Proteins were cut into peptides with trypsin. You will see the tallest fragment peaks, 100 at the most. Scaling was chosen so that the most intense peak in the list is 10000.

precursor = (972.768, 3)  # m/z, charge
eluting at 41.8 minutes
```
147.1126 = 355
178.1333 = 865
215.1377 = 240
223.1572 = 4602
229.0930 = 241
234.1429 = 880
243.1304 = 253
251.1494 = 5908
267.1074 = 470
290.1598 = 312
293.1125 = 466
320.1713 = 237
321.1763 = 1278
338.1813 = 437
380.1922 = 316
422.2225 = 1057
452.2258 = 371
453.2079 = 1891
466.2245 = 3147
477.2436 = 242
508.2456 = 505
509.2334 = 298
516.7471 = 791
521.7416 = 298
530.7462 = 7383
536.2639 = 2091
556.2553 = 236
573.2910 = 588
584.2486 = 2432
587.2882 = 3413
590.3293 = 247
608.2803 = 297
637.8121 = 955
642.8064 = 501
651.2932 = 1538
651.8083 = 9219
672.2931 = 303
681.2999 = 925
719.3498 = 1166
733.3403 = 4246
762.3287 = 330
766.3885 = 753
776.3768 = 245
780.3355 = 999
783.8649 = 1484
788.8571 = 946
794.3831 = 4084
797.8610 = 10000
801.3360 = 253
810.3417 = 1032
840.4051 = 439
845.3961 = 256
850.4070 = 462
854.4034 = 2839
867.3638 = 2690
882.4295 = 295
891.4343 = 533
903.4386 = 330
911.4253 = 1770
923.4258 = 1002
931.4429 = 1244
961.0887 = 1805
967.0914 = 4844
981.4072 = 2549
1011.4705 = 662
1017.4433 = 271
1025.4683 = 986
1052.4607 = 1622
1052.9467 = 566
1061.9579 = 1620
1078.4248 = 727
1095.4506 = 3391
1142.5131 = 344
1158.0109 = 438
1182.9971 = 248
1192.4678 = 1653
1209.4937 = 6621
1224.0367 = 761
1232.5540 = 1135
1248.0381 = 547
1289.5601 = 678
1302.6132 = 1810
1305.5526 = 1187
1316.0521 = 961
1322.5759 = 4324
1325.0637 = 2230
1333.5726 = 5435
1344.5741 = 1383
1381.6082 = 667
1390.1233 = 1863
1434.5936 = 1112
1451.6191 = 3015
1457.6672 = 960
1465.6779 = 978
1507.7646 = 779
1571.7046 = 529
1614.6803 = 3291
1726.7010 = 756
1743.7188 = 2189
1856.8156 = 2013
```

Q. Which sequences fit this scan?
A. HLSDMPIHELEYELNNNSEDNTSSK [near certain]

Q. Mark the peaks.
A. y1 (147.1126); a2 (223.1572); internal-NN (229.0930); y2 (234.1429); b2 (251.1494); internal-HE (267.1074); internal-EY (293.1125); b3-H2O (320.1713); y3 (321.1763); b3 (338.1813); internal-IHE (380.1922); y4 (422.2225); b4 (453.2079); b8^2 (466.2245); internal-PIHE (477.2436); internal-HELE (509.2334); b9-H2O^2 (521.7416); b9^2 (530.7462); y5 (536.2639); a5 (556.2553); b5 (584.2486); b10^2 (587.2882); internal-PIHEL (590.3293); b11-H2O^2 (642.8064); y6 (651.2932); b11^2 (651.8083); b6 (681.2999); b12^2 (733.3403); y7-H2O (762.3287); a7 (766.3885); b7-H2O (776.3768); y7 (780.3355); b13-H2O^2 (788.8571); b7 (794.3831); b13^2 (797.8610); b14-H2O^2 (845.3961); b14^2 (854.4034); y8 (867.3638); b15^2 (911.4253); b8 (931.4429); parent-NH3^3 (967.0914); y9 (981.4072); b17^2 (1025.4683); y18-H2O^2 (1052.9467); y18^2 (1061.9579); y10-NH3 (1078.4248); y10 (1095.4506); y20-H2O^2 (1158.0109); y11-NH3 (1192.4678); y11 (1209.4937); y21-NH3^2 (1224.0367); y21^2 (1232.5540); b21^2 (1248.0381); b22-H2O^2 (1289.5601); b11 (1302.6132); y12-NH3 (1305.5526); y12 (1322.5759); y23-NH3^2 (1325.0637); y23^2 (1333.5726); y24-NH3^2 (1381.6082); y24^2 (1390.1233); y13-NH3 (1434.5936); y13 (1451.6191); b12 (1465.6779); y14 (1614.6803); y15-NH3 (1726.7010); y15 (1743.7188); y16 (1856.8156)

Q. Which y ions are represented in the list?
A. y1, y2, y3, y4, y5, y6, y7, y8, y9, y10, y11, y12, y13, y14, y15, y16, y18, y21, y23 and y24.

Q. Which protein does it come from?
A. Cleavage and polyadenylation specificity factor 160 kDa subunit (AXX17_At5g50490, A0A178UI78), residues 814 to 838.

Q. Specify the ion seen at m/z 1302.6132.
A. The peak at m/z 1302.6132 belongs to b11, i.e. the first 11 residues (HLSDMPIHELE), charge 1+.